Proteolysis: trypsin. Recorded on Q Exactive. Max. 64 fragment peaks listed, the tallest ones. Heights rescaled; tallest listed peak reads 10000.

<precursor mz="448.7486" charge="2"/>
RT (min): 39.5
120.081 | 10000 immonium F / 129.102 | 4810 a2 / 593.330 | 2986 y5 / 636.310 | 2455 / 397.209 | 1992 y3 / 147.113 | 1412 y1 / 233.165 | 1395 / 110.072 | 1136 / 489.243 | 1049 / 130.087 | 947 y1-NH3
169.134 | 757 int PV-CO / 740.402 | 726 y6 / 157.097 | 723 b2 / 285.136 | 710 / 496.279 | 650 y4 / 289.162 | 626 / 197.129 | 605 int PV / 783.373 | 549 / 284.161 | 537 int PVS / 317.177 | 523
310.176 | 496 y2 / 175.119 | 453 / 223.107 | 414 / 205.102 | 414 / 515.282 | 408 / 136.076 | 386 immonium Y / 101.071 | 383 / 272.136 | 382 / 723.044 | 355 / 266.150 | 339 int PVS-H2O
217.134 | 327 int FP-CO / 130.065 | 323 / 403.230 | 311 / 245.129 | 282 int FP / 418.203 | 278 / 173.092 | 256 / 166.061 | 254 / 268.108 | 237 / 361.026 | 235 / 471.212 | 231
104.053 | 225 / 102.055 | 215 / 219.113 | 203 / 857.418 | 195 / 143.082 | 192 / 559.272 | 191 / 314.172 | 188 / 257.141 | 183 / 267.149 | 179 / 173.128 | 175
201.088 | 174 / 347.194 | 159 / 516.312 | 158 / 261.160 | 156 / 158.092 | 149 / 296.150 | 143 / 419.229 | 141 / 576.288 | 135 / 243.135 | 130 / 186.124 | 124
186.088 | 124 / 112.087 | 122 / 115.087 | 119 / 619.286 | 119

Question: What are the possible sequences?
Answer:
1. GVFPVSYK, probability 0.99

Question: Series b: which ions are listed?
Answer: b2.